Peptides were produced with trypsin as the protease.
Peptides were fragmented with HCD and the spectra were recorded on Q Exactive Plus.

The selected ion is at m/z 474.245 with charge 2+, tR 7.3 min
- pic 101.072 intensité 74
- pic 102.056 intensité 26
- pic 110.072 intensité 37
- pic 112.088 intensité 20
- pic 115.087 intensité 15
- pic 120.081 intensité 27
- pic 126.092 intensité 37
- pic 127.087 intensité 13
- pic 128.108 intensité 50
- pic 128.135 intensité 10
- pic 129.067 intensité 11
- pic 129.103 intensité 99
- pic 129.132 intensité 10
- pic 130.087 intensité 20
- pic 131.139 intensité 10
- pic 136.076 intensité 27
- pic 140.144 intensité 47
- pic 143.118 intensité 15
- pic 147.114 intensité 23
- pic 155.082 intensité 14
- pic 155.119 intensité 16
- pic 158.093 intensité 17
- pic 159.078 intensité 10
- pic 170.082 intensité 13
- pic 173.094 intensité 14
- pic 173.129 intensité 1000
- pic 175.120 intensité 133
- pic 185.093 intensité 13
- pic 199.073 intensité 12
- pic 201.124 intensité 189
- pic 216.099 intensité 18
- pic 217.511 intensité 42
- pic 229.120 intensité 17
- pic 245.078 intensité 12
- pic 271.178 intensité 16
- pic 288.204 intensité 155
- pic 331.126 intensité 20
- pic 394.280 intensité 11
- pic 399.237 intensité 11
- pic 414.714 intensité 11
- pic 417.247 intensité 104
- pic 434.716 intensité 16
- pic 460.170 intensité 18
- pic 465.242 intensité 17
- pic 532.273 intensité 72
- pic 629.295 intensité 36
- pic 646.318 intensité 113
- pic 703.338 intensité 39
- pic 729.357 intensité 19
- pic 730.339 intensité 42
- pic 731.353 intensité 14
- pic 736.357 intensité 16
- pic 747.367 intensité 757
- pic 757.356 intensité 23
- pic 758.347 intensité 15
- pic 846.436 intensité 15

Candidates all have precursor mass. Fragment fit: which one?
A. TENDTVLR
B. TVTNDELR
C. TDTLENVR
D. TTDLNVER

Choice B, TVTNDELR. b and y ions matched to peaks: 4 for A, 8 for B, 2 for C and 2 for D.

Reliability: firm
Fragment assignments:
175.120 y1
288.204 y2
417.247 y3
532.273 y4
646.318 y5
747.367 y6
846.436 y7
201.124 b2
158.093 y1-17
271.178 y2-17
399.237 y3-18
629.295 y5-17
729.357 y6-18
730.339 y6-17
414.714 y7-18^2
173.129 a2
465.242 prec-18^2
216.099 int TN
245.078 int DE
331.126 int TND
460.170 int TNDE
102.056 E immonium
112.088 R-17 immonium
731.353 y6-17 13C